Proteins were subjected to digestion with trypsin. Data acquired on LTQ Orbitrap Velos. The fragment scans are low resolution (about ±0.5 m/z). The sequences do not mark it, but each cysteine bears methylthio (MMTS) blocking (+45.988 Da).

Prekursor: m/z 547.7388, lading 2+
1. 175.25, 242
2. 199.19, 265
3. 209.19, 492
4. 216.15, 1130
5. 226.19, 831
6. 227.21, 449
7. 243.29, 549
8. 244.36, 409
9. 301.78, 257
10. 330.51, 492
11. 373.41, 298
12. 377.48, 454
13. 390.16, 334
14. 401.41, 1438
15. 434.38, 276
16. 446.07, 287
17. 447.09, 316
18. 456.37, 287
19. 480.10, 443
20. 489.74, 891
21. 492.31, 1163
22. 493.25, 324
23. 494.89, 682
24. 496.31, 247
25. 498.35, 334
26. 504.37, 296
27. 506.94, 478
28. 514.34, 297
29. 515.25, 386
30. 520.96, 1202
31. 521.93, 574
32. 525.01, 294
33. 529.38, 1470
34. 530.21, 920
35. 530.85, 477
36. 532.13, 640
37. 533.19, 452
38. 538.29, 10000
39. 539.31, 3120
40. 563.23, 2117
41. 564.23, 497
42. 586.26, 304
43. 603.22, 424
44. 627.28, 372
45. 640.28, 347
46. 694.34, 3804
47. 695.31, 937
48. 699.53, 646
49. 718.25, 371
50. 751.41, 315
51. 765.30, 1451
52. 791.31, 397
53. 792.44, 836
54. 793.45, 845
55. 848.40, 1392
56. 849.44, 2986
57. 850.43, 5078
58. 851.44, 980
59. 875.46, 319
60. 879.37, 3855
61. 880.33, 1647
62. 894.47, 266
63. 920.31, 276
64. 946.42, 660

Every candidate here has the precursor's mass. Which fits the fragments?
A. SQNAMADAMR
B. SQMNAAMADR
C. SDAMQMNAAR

The answer is SQNAMADAMR, option A.

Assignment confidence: near certain, 99%
Fragment ions: 175.25 is y1, 492.31 is y4, 563.23 is y5, 694.34 is y6, 765.30 is y7, 879.37 is y8, 216.15 is b2, 401.41 is b4, 532.13 is b5, 603.22 is b6, 718.25 is b7, 920.31 is b9, 199.19 is b2-NH3, 514.34 is b5-H2O, 515.25 is b5-NH3, 586.26 is b6-NH3, 538.29 is prec-H2O(2+), 493.25 is y4 iso1, 564.23 is y5 iso1, 695.31 is y6 iso1, 880.33 is y8 iso1